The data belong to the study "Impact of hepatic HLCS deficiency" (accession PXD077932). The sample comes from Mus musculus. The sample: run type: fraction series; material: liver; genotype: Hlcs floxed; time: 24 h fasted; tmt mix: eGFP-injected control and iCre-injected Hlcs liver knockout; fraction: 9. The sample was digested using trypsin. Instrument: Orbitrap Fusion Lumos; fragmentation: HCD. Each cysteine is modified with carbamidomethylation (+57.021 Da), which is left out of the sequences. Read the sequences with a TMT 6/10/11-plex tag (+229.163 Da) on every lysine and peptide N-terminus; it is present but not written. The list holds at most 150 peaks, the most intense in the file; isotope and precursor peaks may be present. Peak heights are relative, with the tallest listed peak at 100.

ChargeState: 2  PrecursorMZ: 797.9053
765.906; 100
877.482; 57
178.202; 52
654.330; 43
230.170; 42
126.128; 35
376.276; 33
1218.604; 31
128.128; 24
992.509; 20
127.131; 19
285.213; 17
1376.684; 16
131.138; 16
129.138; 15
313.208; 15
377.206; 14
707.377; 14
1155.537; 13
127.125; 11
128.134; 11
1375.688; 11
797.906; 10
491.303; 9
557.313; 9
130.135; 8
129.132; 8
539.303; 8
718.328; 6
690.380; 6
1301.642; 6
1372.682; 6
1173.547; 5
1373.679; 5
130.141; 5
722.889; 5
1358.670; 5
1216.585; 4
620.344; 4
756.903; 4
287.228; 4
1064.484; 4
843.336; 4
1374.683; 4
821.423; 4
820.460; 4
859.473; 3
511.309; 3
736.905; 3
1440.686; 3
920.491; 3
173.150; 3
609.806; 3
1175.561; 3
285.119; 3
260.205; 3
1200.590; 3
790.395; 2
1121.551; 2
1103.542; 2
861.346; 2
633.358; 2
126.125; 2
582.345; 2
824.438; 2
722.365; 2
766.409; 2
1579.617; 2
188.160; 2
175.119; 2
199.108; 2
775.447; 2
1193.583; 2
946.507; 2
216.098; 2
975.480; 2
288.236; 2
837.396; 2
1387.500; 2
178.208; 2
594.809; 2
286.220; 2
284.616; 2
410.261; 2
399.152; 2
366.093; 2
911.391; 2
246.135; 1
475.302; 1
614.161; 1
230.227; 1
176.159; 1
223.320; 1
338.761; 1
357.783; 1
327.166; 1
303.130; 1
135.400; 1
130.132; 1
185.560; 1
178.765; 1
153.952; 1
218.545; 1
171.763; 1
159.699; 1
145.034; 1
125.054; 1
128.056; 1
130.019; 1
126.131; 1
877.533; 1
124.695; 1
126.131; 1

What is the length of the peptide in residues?
Number of residues: 10.

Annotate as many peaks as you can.
y_1+ = 376.28, y_2+ = 491.30, y_3+ = 620.34, y_4+ = 707.38, y_5+ = 820.46, y_6+ = 877.48, y_7+ = 992.51, y_8+ = 1121.55, y_9+ = 1218.60, y_9++ = 609.81, b_1+ = 377.21, b_4+ = 718.33, y_6-H2O+ = 859.47, y_8-H2O+ = 1103.54, y_9-H2O+ = 1200.59, b_2-CH4SO+ = 410.26, b_3-CH4SO+ = 539.30, b_4-CH4SO+ = 654.33, b_6-CH4SO+ = 824.44, b_9-CH4SO+ = 1155.54, precursor-CH4SO++ = 765.91, precursor++ = 797.91, internal-PEDG = 399.15, tag ion = 230.17, tag reporter = 126.13, tag reporter = 126.13, tag reporter = 126.13, tag reporter = 126.13, tag reporter = 127.13, tag reporter = 127.13, tag reporter = 128.13, tag reporter = 128.13, tag reporter = 129.13, tag reporter = 129.14, tag reporter = 130.13, tag reporter = 130.14, tag reporter = 130.14, tag reporter = 131.14, precursor-CH4SO++ isotope = 766.41

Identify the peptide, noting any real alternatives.
M[Oxidation]PEDGLSEDK [0.99]